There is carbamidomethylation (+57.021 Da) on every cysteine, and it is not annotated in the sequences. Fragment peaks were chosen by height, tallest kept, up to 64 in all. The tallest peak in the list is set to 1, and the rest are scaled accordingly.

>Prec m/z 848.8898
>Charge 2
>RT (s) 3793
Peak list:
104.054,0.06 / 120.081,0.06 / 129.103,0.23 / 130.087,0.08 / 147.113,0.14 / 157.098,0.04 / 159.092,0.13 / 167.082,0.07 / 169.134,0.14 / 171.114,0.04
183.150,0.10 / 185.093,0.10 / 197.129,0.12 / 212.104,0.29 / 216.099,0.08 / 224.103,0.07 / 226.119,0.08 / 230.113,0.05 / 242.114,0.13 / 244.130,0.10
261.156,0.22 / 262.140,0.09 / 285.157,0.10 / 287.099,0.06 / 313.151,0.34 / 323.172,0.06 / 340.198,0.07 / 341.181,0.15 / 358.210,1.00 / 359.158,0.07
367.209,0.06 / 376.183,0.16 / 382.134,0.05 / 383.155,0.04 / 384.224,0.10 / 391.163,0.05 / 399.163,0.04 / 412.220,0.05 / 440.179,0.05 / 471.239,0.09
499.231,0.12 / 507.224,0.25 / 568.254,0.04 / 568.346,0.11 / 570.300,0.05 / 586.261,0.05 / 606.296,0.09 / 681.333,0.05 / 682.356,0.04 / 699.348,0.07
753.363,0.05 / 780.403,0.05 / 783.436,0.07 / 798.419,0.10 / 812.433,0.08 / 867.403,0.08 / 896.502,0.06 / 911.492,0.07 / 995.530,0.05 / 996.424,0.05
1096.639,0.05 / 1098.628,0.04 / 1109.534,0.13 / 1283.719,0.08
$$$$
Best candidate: IGDNGMLENFVMNDK
Probability correct: 0.99
Chemical formula: C71H113N19O25S2; Calculated monoisotopic mass: 1695.7596 Da; Explained intensity: 27%; Bond coverage: 9 of 14; Order not fixed by the main ion series: I1-G2, D3-M6, L7-E8
Marked peaks: immonium M (104.054); immonium F (120.081); y1-H2O (129.103); y1-NH3 (130.087); y1 (147.113); b2 (171.114); y2-H2O (244.130); y2 (262.140); internal-GDN (287.099); y3-NH3 (359.158); y3 (376.183); b4-NH3 (383.155); internal-ENF (391.163); b5-NH3 (440.179); y4 (507.224); y5 (606.296); y6 (753.363); y7 (867.403); y9 (1109.534)
Apparently also in the isolation window: VPSGAWSLITNPIPNK (2+, m/z 847.47): b2 (197.129); y2 (261.156); b4 (341.181); y3 (358.210); b5 (412.220); y5 (568.346); y7 (783.436); b8 (798.419); y10 (1096.639)

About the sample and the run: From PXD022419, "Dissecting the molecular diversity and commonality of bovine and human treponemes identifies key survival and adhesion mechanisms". Digestion: trypsin. The instrument was Q Exactive.